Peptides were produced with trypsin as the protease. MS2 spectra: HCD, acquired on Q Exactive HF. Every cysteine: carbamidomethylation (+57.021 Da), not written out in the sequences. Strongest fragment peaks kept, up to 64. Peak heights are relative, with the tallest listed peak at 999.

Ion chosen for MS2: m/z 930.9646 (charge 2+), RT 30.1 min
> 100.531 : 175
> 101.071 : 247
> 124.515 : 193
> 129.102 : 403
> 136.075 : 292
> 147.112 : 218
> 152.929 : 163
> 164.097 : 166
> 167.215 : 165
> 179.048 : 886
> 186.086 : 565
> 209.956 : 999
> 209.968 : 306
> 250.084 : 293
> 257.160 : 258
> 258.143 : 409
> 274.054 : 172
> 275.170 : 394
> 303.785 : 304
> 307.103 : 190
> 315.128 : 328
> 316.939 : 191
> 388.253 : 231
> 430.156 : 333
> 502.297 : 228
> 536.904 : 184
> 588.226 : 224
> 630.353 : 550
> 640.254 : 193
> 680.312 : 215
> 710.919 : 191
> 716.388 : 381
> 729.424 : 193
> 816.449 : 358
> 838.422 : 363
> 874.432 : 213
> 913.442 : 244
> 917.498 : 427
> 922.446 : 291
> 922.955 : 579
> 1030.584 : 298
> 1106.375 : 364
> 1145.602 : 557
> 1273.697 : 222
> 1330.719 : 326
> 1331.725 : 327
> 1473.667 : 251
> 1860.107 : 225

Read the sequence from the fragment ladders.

The precursor appears at m/z 930.9646 with charge 2+; its neutral mass is 1859.915 Da.

y series, read from the C-terminus, starting from water plus a proton (19.018):
y1 147.112: +128.094 = K
y2 275.170: +128.058 = Q
y3 388.253: +113.083 = L/I
y4 502.297: +114.044 = N
y5 630.353: +128.056 = Q
y6 729.424: +99.071 = V
y7 816.449: +87.025 = S
y8 917.498: +101.049 = T
y9 1030.584: +113.086 = L/I
y10 1145.602: +115.018 = D
y11 1273.697: +128.095 = K
y12 1330.719: +57.022 = G
MH+ - last y ion: 530.20 = a gap (residues unknown)

b series read N-terminus first; origin at a proton (1.007):
b2 186.086: +185.079 = tentatively A + N, or G + Q, order unknown
b3 315.128: +129.042 = E
b4 430.156: +115.028 = D
b6 588.226: +158.070 = tentatively A + S, or G + T, order unknown
b? 1473.667: +885.441 = a gap (residues unknown)
Remainder from the last b ion to MH+ minus water: 369.24 = a gap (residues unknown)

Given the precursor mass, the b ion at 430.156 and the y ion at 1330.719 break bonds that are 101.05 apart: T

Together the steps give [185.079]EDTGKDLTSVQNLQK, with each open stretch written as its mass. Mass does not tell L from I, so L stands for either.

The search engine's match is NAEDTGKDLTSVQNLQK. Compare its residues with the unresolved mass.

Gap 185.079 -> NA (185.080)
Calculated mass 1859.922 Da; observed 1859.915 Da.

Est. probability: 99%
Annotated peaks: 922.955 is p-17^2 13C, 186.086 is b(2), 1145.602 is y(10), 630.353 is y(5), 917.498 is y(8), 258.143 is y(2)-17, 129.102 is y(1)-18, 275.170 is y(2), 716.388 is y(13)^2, 838.422 is y(15)^2, 816.449 is y(7), 430.156 is b(4), 315.128 is b(3), 1331.725 is y(12) 13C, 1330.719 is y(12), 1030.584 is y(9), 922.446 is p-17^2, 257.160 is y(2)-18, 1473.667 is b(14), 101.071 is imm(Q), 388.253 is y(3), 502.297 is y(4), 588.226 is b(6), 1273.697 is y(11), 147.112 is y(1), 680.312 is b(13)^2, 729.424 is y(6)